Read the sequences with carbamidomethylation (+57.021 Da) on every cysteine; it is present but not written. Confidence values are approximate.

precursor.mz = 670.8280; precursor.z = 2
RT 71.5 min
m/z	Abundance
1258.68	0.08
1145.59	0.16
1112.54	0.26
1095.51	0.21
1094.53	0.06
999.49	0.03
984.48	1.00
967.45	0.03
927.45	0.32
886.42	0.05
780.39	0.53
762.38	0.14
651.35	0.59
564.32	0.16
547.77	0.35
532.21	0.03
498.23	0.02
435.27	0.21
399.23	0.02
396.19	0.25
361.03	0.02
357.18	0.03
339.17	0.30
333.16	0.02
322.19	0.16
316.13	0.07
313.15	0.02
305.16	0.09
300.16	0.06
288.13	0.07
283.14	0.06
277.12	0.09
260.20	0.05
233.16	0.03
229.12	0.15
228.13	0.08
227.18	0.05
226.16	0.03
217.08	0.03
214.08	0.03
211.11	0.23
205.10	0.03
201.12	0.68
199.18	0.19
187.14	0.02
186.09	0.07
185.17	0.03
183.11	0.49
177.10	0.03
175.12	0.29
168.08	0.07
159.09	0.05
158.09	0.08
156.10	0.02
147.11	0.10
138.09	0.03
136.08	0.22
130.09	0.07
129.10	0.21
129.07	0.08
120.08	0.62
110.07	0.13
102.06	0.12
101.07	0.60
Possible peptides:
1. EVQGFESELFR: secure, 99%
Elemental formula: C60H89N15O20; Monoisotopic mass: 1339.6408 Da; Precursor error: +0.5 ppm; Cleavages seen: 9 of 10; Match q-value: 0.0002; Observed mass: 1339.641 Da; Residues whose order the peaks leave open: E1-V2
Explained peaks: {"175.12": "y1", "322.19": "y2", "435.27": "y3", "564.32": "y4", "651.35": "y5", "780.39": "y6", "927.45": "y7", "984.48": "y8", "1112.54": "y9", "229.12": "b2", "158.09": "y1-17", "305.16": "y2-17", "762.38": "y6-18", "967.45": "y8-17", "1094.53": "y9-18", "1095.51": "y9-17", "547.77": "y9-18^2+", "211.11": "b2-18", "339.17": "b3-18", "396.19": "b4-18", "102.06": "a1", "201.12": "a2", "177.10": "int GF-28", "186.09": "int QG", "205.10": "int GF", "217.08": "int ES", "228.13": "int VQ", "277.12": "int FE", "333.16": "int QGF", "101.07": "immonium Q", "120.08": "immonium F"}

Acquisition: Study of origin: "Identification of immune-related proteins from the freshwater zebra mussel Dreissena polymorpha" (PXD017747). The specimen is from Dreissena polymorpha. Proteins were proteolysed with trypsin. The instrument in this experiment was Q Exactive HF.